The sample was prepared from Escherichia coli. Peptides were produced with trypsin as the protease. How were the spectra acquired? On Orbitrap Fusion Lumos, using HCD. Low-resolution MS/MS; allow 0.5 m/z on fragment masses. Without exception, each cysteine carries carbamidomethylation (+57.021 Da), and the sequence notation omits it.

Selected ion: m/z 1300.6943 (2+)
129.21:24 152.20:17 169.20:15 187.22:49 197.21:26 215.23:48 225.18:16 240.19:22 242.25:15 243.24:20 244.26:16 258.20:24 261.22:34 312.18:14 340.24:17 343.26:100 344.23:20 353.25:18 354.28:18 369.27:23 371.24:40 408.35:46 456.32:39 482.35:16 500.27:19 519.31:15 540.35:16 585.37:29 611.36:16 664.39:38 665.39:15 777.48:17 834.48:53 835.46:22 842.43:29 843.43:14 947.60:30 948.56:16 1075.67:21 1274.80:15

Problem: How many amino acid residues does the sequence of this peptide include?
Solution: The peptide has 24 residues.

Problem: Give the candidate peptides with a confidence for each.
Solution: DVQLEQELLEEAQKLGLGAQFGGK
Conf.: very likely

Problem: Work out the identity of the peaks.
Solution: 129.21: y1-H2O, 187.22: a2, 197.21: b2-H2O, 215.23: b2, 243.24: y3-H2O, 261.22: y3, 343.26: b3, 408.35: y4, 456.32: b4, 519.31: y5-NH3, 585.37: b5, 664.39: y7, 665.39: y7+i, 777.48: y8, 834.48: y9, 835.46: y9+i, 842.43: b7, 843.43: b7+i, 947.60: y10, 948.56: y10+i, 1075.67: y11, 1274.80: y13

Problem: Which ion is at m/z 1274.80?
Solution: The ion observed at m/z 1274.80 is y13. It represents the last 13 residues (AQKLGLGAQFGGK), charge 1+.

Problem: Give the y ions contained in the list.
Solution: y3, y4, y7, y8, y9, y10, y11 and y13.

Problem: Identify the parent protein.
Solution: Fumarate hydratase class I, anaerobic (fumB, P14407), residues 269 to 292.

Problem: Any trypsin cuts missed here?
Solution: The sequence shows 1: after K14.